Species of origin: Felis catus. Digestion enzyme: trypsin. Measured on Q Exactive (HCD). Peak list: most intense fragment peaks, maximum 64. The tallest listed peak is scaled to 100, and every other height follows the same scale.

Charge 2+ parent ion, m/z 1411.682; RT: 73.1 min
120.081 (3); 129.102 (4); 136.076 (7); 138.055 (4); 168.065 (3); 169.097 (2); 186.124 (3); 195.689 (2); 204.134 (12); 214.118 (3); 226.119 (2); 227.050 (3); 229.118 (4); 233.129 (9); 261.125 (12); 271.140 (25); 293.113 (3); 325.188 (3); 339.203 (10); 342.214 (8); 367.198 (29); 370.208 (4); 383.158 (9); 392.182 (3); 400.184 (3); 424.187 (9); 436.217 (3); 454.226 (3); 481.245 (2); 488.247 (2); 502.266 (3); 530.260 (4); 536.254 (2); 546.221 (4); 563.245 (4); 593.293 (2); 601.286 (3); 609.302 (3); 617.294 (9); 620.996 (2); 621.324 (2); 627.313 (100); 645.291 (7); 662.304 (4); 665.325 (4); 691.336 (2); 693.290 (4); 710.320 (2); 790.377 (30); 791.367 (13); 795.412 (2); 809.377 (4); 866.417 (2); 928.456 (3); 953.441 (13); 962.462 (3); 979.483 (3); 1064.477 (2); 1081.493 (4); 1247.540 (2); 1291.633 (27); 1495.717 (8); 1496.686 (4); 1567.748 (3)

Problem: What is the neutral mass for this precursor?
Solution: 2821.349 Da = 2 × (m/z − 1.00728).

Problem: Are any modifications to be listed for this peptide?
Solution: No, nothing to report.

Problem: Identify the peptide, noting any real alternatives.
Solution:
#1 VGNVEYFGLGGYAGFPLQYYPYYGK 99%

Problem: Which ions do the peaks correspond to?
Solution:
F immonium: 120.081
a2: 129.102
Y immonium: 136.076
y2-H2O: 186.124
y2: 204.134
int NV: 214.118
int VE: 229.118
int YP-CO: 233.129
int YP: 261.125
b3: 271.140
int EY: 293.113
int PLQ: 339.203
a4: 342.214
y3: 367.198
b4: 370.208
int VEY: 392.182
int GNVE: 400.184
int YYP: 424.187
b5-H2O: 481.245
int PLQY: 502.266
y4: 530.260
y5: 627.313
b6-NH3: 645.291
int PLQYY: 665.325
y6: 790.377
b7-H2O: 791.367
b7: 809.377
y7: 953.441
b9-NH3: 962.462
b9: 979.483
y8-NH3: 1064.477
y8: 1081.493
y10: 1291.633
y12: 1495.717

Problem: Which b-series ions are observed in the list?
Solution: b3, b4, b7 and b9.